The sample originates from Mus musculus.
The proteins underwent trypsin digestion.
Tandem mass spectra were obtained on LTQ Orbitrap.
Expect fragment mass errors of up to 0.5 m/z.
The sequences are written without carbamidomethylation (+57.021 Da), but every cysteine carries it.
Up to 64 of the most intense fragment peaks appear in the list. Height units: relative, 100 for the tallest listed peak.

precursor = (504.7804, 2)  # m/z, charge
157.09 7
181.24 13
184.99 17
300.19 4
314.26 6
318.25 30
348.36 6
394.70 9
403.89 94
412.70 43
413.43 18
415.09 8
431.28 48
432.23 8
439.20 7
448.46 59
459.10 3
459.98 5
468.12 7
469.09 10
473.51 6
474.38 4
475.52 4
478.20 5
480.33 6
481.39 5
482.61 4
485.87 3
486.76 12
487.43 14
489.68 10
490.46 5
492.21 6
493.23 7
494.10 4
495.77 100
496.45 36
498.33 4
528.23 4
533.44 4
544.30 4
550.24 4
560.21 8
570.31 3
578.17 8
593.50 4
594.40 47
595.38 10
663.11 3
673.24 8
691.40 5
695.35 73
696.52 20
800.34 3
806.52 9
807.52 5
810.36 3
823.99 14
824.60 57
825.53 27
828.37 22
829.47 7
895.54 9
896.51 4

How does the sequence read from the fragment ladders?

From precursor m/z 504.7804 and charge 2+, the neutral mass comes to 1007.546 Da.

y series, C-terminal residue first, counted from water plus a proton (19.018):
y(n) 181.24: +162.22 = a gap that this step does not resolve
y(n) 318.25: +137.01 = H
y(n) 431.28: +113.03 = L/I
y(n) 594.40: +163.12 = Y
y(n) 695.35: +100.95 = T
y(n) 824.60: +129.25 = E
y(n) 895.54: +70.94 = A
Intact peptide (MH+) less the final y ion: 113.01 = L/I

The b series goes from the N-terminus, and its starting value is a proton (1.007):
b2 184.99: +183.98 = a gap, perhaps A + L/I, or P + S
b3 314.26: +129.27 = E
b5 578.17: +263.91 = a gap, perhaps T + Y
b6 691.40: +113.23 = L/I
b7 828.37: +136.97 = H
Step from the final b ion to the whole peptide (MH+ - H2O): 162.17 = a gap that this step does not resolve

Together the steps give LAETYLH[gap 162.22], with each open stretch written as its mass. Leu and Ile weigh the same, so both are written L.

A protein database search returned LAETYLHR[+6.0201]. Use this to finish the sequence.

162.22: R[+6.0201], 162.121 by calculation
Whole peptide: calculated 1007.550 Da, measured 1007.546.

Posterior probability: 99%
Fragment ions:
* 495.77 = precursor-H2O++
* 695.35 = y5
* 448.46 = y7++
* 824.60 = y6
* 431.28 = y3
* 594.40 = y4
* 412.70 = y6++
* 318.25 = y2
* 825.53 = y6 M+1
* 828.37 = b7
* 696.52 = y5 M+1
* 184.99 = b2
* 181.24 = y1
* 595.38 = y4 M+1
* 806.52 = y6-H2O
* 895.54 = y7
* 560.21 = b5-H2O
* 432.23 = y3 M+1
* 673.24 = b6-H2O
* 578.17 = b5
* 157.09 = a2
* 829.47 = b7 M+1
* 348.36 = y5++
* 314.26 = b3
* 691.40 = b6
* 896.51 = y7 M+1
* 300.19 = y2-H2O
* 810.36 = b7-H2O